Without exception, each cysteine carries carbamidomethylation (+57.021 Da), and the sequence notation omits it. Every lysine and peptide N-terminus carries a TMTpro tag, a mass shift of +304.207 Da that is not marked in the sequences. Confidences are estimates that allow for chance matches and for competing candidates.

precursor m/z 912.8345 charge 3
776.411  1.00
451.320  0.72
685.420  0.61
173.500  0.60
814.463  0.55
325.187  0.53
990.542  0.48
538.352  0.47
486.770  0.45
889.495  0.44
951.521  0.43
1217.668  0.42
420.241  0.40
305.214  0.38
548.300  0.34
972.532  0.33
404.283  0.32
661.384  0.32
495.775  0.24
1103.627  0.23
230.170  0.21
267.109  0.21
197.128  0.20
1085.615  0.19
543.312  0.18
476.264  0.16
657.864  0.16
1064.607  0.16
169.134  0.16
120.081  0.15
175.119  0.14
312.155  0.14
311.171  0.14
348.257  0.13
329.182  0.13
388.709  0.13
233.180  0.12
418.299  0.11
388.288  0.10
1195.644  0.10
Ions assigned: 451.320 = y1, 538.352 = y2, 685.420 = y3, 814.463 = y4, 951.521 = y5, 476.264 = y5²⁺, 1064.607 = y6, 1195.644 = y7, 420.241 = b1, 548.300 = b2, 661.384 = b3, 776.411 = b4, 889.495 = b5, 990.542 = b6, 1103.627 = b7, 1217.668 = b8, 972.532 = b6-H2O, 1085.615 = b7-H2O, 169.134 = int PV-CO, 197.128 = int PV, 267.109 = int HE, 311.171 = int NPV, 325.187 = int INP, 329.182 = int TIN, 120.081 = immonium F, 305.214 = cleaved tag
Leading candidate: DQIDITINPVQMLHEFSK
Confidence in the match: very high, 99%
Precursor mass error: +0.1 ppm
Backbone bonds with an ion: 15 of 17
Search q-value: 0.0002
Precursor neutral mass: 2735.482 Da

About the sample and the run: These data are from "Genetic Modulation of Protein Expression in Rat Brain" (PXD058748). The origin of the sample is Rattus norvegicus. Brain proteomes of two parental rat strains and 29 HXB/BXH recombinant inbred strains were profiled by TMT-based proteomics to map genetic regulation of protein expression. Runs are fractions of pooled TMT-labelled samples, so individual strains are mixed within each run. Experimental condition: material: whole brain. The enzyme used for digestion was trypsin. Mass spectrometer: Orbitrap Fusion. Fragmentation method: HCD.